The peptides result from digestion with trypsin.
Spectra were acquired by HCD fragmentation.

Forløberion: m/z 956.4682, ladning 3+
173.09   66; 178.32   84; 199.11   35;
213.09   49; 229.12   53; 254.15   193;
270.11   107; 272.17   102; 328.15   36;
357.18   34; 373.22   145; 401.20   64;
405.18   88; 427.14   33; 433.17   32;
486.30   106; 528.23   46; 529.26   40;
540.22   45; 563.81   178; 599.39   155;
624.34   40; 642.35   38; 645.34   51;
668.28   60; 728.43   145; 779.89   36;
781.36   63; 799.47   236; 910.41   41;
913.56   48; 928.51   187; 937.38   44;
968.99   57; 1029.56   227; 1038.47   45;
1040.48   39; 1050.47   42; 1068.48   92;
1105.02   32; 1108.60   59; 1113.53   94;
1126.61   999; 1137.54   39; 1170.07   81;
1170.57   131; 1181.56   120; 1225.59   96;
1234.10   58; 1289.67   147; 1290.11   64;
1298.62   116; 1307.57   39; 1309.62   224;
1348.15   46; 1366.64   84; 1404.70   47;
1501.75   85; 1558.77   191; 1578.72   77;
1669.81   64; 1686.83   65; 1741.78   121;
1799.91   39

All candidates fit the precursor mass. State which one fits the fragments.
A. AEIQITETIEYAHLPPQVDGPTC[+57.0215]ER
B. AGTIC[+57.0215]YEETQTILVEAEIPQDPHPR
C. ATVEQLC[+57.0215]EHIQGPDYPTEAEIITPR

Selected: C, ATVEQLC[+57.0215]EHIQGPDYPTEAEIITPR.

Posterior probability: 0.99
Fragment ions:
* 272.17 = y2
* 373.22 = y3
* 486.30 = y4
* 599.39 = y5
* 728.43 = y6
* 799.47 = y7
* 928.51 = y8
* 1029.56 = y9
* 1126.61 = y10
* 563.81 = y10++
* 1289.67 = y11
* 645.34 = y11++
* 1404.70 = y12
* 1501.75 = y13
* 1558.77 = y14
* 779.89 = y14++
* 1686.83 = y15
* 1799.91 = y16
* 968.99 = y17++
* 1113.53 = y19++
* 1170.07 = y20++
* 1234.10 = y21++
* 1348.15 = y23++
* 173.09 = b2
* 401.20 = b4
* 529.26 = b5
* 642.35 = b6
* 1068.48 = b9
* 1181.56 = b10
* 1309.62 = b11
* 1366.64 = b12
* 1578.72 = b14
* 1741.78 = b15
* 1298.62 = b23++
* 1108.60 = y10-H2O
* 1669.81 = y15-NH3
* 1105.02 = y19-NH3++
* 1225.59 = y21-NH3++
* 254.15 = b3-H2O
* 624.34 = b6-H2O
* 1050.47 = b9-H2O
* 1040.48 = a9
* 199.11 = internal PT
* 213.09 = internal PD
* 229.12 = internal VE
* 270.11 = internal GPD
* 328.15 = internal PTE
* 357.18 = internal VEQ
* 427.14 = internal C[+57.0215]EH
* 433.17 = internal GPDY
* 528.23 = internal PTEAE
* 540.22 = internal LC[+57.0215]EH
* 1170.57 = y20++ 13C